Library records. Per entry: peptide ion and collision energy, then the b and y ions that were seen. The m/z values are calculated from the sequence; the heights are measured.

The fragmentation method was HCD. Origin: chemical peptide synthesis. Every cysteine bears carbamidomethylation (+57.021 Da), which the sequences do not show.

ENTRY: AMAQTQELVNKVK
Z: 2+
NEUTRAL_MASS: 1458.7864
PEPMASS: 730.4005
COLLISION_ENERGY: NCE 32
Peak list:
147.11, int 260 y1
203.08, int 709 b2
246.18, int 190 y2
274.12, int 220 b3
374.28, int 110 y3
402.18, int 80 b4
488.32, int 370 y4
503.23, int 70 b5
529.81, int 130 y9++
587.39, int 280 y5
593.84, int 130 y10++
629.36, int 370 y11++
694.88, int 100 y12++
700.47, int 280 y6
760.33, int 60 b7
829.51, int 370 y7
873.41, int 50 b8
957.57, int 440 y8
972.48, int 40 b9
1058.62, int 999 y9
1186.68, int 210 y10
1257.72, int 350 y11
1313.69, int 60 b12
END

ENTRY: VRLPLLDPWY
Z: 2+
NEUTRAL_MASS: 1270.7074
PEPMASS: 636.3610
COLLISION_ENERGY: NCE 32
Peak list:
182.08, int 100 y1
256.18, int 40 b2
368.16, int 90 y2
369.26, int 50 b3
404.26, int 30 b7++
452.78, int 30 b8++
465.21, int 170 y3
545.82, int 30 b9++
579.40, int 110 b5
692.48, int 200 b6
807.51, int 999 b7
904.56, int 150 b8
1090.64, int 100 b9
END

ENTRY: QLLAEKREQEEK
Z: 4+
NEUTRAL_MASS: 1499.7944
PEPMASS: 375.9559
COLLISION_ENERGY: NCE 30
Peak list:
147.11, int 230 y1
276.16, int 180 y2
316.17, int 40 y7+++
359.18, int 10 y8+++
382.86, int 579 y9+++
405.20, int 30 y3
409.70, int 100 y6++
420.56, int 270 y10+++
452.24, int 60 b11+++
458.25, int 20 y11+++
473.75, int 519 y7++
484.78, int 20 b8++
538.27, int 519 y8++
573.79, int 999 y9++
630.33, int 230 y10++
662.30, int 30 y5
818.40, int 50 y6
END

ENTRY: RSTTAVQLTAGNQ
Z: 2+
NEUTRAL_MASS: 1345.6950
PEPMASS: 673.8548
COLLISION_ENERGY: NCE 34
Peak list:
147.08, int 999 y1
261.12, int 539 y2
308.67, int 290 b6++
318.14, int 240 y3
345.19, int 40 b3
372.70, int 300 b7++
389.18, int 180 y4
429.25, int 170 b8++
446.24, int 100 b4
479.77, int 220 b9++
490.23, int 130 y5
515.29, int 20 b10++
517.27, int 559 b5
543.80, int 40 b11++
600.82, int 20 b12++
603.31, int 40 y6
616.34, int 869 b6
731.37, int 20 y7
744.40, int 979 b7
857.48, int 460 b8
958.53, int 390 b9
1029.57, int 300 b10
1086.59, int 300 b11
1200.63, int 180 b12
END

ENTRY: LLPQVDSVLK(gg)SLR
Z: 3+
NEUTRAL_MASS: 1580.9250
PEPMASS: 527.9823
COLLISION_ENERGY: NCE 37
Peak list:
175.12, int 280 y1
227.18, int 330 b2
288.20, int 140 y2
309.19, int 70 y4++
365.73, int 190 y5++
375.24, int 959 y3
415.27, int 20 y6++
458.78, int 10 y7++
516.30, int 10 y8++
565.83, int 10 y9++
604.36, int 10 b10++
617.37, int 999 y4
678.39, int 160 y11++
730.46, int 789 y5
829.53, int 130 y6
916.56, int 400 y7
1031.58, int 629 y8
1130.65, int 699 y9
1258.71, int 130 y10
END

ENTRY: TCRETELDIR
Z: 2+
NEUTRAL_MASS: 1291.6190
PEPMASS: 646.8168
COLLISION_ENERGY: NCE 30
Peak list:
175.12, int 80 y1
288.20, int 999 y2
418.19, int 20 b3
516.31, int 20 y4
746.40, int 20 y6
777.32, int 40 b6
875.45, int 30 y7
890.40, int 10 b7
1005.43, int 849 b8
1118.51, int 20 b9
END

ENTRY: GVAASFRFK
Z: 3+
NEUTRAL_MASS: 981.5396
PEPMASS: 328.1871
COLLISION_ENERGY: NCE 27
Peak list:
147.11, int 40 y1
157.10, int 180 b2
294.18, int 30 y2
299.18, int 20 y4++
342.70, int 300 y5++
378.21, int 380 y6++
413.73, int 350 y7++
450.28, int 70 y3
597.35, int 230 y4
684.38, int 999 y5
755.42, int 210 y6
END

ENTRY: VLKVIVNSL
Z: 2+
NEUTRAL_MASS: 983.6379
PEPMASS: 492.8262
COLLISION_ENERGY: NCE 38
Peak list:
132.10, int 649 y1
213.16, int 549 b2
219.13, int 709 y2
333.18, int 60 y3
341.25, int 500 b3
432.25, int 20 y4
440.32, int 999 b4
545.33, int 20 y5
553.41, int 440 b5
652.48, int 190 b6
766.52, int 40 b7
772.49, int 130 y7
885.58, int 30 y8
END

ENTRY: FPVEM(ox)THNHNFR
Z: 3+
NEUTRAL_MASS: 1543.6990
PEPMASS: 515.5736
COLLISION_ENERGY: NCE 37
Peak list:
175.12, int 363 y1
245.13, int 202 b2
287.15, int 111 y4++
322.19, int 161 y2
344.17, int 81 y5++
412.70, int 424 y6++
436.23, int 504 y3
463.22, int 333 y7++
536.74, int 242 y8++
573.29, int 807 y4
601.26, int 555 y9++
650.80, int 535 y10++
687.33, int 999 y5
699.32, int 111 y11++
721.32, int 40 b6
824.39, int 504 y6
925.44, int 323 y7
1072.47, int 40 y8
1201.52, int 40 y9
END

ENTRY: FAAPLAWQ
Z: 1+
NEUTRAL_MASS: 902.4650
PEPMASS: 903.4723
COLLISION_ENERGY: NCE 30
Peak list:
147.08, int 470 y1
219.11, int 230 b2
290.15, int 250 b3
333.16, int 669 y2
387.20, int 240 b4
404.19, int 190 y3
500.29, int 599 b5
571.32, int 539 b6
614.33, int 999 y5
685.37, int 250 y6
757.40, int 110 b7
END